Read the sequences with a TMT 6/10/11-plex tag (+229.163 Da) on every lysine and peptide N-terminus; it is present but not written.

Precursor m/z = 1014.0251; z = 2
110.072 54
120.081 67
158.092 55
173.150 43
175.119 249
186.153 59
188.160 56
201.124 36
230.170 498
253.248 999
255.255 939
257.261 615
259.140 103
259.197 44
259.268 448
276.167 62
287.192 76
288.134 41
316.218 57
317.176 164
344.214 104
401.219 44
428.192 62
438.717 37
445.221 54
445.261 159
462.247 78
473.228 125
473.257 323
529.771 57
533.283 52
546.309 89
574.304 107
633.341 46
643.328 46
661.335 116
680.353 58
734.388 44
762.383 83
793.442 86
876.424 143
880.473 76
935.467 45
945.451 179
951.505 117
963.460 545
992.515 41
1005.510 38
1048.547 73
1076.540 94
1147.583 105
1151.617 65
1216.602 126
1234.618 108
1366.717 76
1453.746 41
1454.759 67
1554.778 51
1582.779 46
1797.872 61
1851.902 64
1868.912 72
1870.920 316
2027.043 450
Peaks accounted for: 120.081 [imm. F]; 158.092 [y1-NH3]; 175.119 [y1]; 201.124 [int SI]; 230.170 [cleaved tag]; 259.140 [y2-NH3]; 259.197 [a1]; 276.167 [y2]; 287.192 [b1]; 288.134 [int WT]; 316.218 [a2]; 344.214 [b2]; 445.221 [y3-NH3]; 445.261 [a3]; 462.247 [y3]; 473.257 [b3]; 533.283 [y4]; 546.309 [a4]; 574.304 [b4]; 633.341 [y11^2+]; 643.328 [b5-H2O]; 661.335 [b5]; 680.353 [y5]; 734.388 [a6]; 762.383 [b6]; 793.442 [y6]; 876.424 [b7]; 880.473 [y7]; 935.467 [a8]; 945.451 [b8-H2O]; 951.505 [y8]; 963.460 [b8]; 1005.510 [precursor-NH3^2+]; 1048.547 [a9]; 1076.540 [b9]; 1147.583 [b10]; 1151.617 [y10]; 1216.602 [b11-H2O]; 1234.618 [b11]; 1366.717 [y12]; 1453.746 [y13]; 1454.759 [y13 M+1]; 2027.043 [precursor]
Leading candidate: GGETSTNSIASIFAWTR
Estimated confidence: secure, 99%
Other possibilities: none in contention
Modified residues: only the fixed ones | Formula: C86[13C]4H140N23[15N]O29 | Monoisotopic mass: 2026.0323 Da | Mass error: +1.7 ppm | Matched intensity: 54% | Bonds covered: 16 of 16 | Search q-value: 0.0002 | Species: Pisum sativum | Precursor neutral mass: 2026.036 Da | Order not shown by the fragments: none

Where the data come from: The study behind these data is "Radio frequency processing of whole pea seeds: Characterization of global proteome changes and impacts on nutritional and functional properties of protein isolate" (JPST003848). Origin (species): Lathyrus oleraceus subsp. oleraceus. Experimental condition: material: seed protein isolate. Digestion enzyme: trypsin. MS used: Q Exactive.